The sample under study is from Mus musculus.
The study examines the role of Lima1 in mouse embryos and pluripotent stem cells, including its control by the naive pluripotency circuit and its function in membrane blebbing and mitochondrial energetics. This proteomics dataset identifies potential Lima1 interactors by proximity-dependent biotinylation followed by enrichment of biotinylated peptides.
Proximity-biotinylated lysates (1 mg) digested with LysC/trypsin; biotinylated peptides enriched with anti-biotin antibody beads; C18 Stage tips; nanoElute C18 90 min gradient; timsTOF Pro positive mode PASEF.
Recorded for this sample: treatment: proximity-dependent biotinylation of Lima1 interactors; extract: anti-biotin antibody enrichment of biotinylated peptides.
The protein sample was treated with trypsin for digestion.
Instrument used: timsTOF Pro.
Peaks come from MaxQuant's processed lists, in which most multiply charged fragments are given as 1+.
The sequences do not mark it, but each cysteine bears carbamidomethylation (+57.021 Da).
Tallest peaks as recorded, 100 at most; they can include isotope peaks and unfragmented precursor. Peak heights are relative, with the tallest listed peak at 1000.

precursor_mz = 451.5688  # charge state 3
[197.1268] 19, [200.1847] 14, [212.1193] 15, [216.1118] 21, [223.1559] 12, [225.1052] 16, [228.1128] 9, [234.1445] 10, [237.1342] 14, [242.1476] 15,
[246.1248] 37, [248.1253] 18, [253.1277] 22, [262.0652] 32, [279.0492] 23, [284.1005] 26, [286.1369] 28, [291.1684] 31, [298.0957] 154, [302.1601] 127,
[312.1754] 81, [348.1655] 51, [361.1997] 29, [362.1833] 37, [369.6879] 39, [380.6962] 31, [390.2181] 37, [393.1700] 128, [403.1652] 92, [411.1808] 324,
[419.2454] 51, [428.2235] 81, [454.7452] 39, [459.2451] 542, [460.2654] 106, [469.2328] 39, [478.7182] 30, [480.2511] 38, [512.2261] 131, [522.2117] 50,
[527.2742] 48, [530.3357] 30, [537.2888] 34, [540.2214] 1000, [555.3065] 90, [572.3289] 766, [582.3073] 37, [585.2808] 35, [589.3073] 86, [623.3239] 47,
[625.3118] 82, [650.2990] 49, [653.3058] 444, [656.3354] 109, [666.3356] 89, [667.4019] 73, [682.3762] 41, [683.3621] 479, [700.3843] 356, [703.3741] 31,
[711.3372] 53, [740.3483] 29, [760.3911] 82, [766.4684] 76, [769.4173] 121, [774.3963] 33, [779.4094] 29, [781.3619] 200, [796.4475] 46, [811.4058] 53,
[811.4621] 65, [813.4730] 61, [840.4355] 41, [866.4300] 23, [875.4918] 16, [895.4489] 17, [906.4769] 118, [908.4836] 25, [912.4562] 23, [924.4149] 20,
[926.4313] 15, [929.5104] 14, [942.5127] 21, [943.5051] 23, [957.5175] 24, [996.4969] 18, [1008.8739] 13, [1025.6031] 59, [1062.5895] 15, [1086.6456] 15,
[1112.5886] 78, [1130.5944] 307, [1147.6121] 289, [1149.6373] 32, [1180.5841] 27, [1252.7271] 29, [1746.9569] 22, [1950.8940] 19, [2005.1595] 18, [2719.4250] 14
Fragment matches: int. LQ 242.1476; b2 298.0957; y2 312.1754; b3-18 393.1700; int. CLE 403.1652; b3 411.1808; y3 459.2451; a4 512.2261; b4-18 522.2117; b4 540.2214; y4-17 555.3065; y4 572.3289; a5 625.3118; b5 653.3058; y5-17 683.3621; y5 700.3843; b6 781.3619; y6-17 796.4475; y6 813.4730; y7 942.5127
Putative peptide: HCLELQLFHR
Match confidence: 99%
Next best: none
Formula: C60H93N19O15S
Calculated monoisotopic mass: 1351.6819 Da
Error: +2.0 ppm
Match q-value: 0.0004
Neutral mass: 1351.685 Da
Specificity: one end was not made by the enzyme
Order taken from the database: H1-C2, H9-R10